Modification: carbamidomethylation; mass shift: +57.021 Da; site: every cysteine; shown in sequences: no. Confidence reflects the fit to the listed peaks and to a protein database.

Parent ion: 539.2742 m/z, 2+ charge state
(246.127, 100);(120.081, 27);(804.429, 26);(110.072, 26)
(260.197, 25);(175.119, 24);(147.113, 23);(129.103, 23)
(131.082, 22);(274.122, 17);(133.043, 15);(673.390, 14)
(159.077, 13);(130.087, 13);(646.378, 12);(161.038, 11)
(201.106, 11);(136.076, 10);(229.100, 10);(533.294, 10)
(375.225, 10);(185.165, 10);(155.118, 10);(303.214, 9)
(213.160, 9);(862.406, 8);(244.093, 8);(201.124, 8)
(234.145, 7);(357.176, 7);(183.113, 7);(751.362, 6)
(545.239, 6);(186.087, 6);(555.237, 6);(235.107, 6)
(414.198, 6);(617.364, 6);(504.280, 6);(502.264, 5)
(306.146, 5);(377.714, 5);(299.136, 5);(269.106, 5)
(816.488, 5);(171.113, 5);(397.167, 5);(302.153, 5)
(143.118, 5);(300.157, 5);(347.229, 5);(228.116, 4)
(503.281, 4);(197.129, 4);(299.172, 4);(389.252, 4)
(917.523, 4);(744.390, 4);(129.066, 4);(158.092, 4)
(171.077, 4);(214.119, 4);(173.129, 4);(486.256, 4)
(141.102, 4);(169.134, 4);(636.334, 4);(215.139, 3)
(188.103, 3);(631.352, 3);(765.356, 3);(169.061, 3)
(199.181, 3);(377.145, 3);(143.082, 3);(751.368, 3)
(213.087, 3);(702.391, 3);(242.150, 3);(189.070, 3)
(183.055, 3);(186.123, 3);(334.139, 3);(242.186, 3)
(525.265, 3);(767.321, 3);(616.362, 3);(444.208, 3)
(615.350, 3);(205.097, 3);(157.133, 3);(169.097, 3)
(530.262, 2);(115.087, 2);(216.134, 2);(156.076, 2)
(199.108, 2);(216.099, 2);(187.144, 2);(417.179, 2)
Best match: CIMGLQDLK (confidence 0.99)
Molecular formula: C45H80N12O14S2
Calculated mass: 1076.5358 Da
Error: -1.8 ppm
Explained intensity: 38%
Bonds covered: 7 of 8
Measured neutral mass: 1076.534 Da
What each peak is: 129.103 y1-H2O+, 130.087 y1-NH3+, 133.043 a1+, 147.113 y1+, 242.186 y2-H2O+, 246.127 a2+, 260.197 y2+, 274.122 b2+, 299.172 internal GLQ, 302.153 internal IMG, 357.176 internal LQD, 375.225 y3+, 414.198 internal GLQD, 486.256 y4-NH3+, 503.281 y4+, 616.362 y5+, 673.390 y6+, 804.429 y7+

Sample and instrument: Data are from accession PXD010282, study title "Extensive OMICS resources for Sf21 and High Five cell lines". The study's record names Spodoptera frugiperda and Trichoplusia ni. Sample conditions: strain: Sf21; material: cells; extract: tryptic peptides, high pH reversed-phase prefractionated; method: MaxQuant Andromeda peak list, HCD FTMS. The proteins underwent trypsin digestion. Processing: isotope clusters collapsed and converted to charge 1; other peaks left as measured.